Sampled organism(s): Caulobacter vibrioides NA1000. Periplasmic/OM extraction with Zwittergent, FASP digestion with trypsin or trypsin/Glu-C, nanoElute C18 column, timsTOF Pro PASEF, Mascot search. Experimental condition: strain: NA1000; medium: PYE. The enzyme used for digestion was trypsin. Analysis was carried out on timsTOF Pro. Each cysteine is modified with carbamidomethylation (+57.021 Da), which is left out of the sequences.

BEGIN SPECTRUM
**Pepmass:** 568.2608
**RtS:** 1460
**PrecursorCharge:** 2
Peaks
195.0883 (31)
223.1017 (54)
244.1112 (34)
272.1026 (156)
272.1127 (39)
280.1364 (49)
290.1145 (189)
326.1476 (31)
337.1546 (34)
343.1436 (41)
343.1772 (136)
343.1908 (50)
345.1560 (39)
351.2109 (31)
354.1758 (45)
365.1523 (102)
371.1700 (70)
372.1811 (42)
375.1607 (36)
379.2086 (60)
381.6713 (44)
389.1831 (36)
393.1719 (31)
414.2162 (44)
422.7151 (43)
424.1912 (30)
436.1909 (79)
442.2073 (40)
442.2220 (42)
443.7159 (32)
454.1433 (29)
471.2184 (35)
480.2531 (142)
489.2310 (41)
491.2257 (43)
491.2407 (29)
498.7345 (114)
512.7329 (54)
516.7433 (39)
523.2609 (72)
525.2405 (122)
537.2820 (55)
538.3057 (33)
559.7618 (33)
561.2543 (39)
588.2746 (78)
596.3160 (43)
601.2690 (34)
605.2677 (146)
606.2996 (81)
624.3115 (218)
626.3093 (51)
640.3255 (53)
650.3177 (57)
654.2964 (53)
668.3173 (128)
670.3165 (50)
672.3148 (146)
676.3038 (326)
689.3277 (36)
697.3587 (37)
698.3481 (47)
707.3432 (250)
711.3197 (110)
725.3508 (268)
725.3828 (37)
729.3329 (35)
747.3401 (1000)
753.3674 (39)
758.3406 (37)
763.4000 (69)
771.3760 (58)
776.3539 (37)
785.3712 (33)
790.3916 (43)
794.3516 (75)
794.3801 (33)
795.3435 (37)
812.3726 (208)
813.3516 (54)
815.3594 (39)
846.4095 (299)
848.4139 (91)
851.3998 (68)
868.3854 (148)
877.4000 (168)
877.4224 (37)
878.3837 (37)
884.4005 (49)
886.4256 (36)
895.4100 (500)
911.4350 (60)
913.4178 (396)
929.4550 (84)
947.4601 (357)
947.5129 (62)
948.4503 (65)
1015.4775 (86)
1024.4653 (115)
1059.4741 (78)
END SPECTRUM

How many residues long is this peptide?
12 residues.

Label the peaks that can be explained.
y6 = 605.2677, y7 = 676.3038, y8 = 747.3401, y9 = 846.4095, y10 = 947.4601, b3 = 290.1145, b4 = 389.1831, b7 = 668.3173, b9 = 812.3726, b10 = 913.4178, y4-18 = 393.1719, y8-18 = 729.3329, y10-18 = 929.4550, b3-18 = 272.1026, b4-18 = 371.1700, b5-18 = 442.2073, b10-18 = 895.4100, a7 = 640.3255, internal HG = 195.0883, internal VAAH = 379.2086

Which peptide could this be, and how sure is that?
#1 GMTVAAHGSTFG, confident

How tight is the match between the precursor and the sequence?
m/z (calc) = 568.2637; error = -5.1 ppm.

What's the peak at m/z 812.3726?
Ion b9 is the peak at m/z 812.3726: the first 9 residues (GMTVAAHGS), charge 1+.

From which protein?
Acetylornithine aminotransferase 2 (argD2, Q9A652), residues 274 to 285.

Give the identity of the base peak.
m/z 747.3401 is due to y8, that is, the last 8 residues (AAHGSTFG), charge 1+.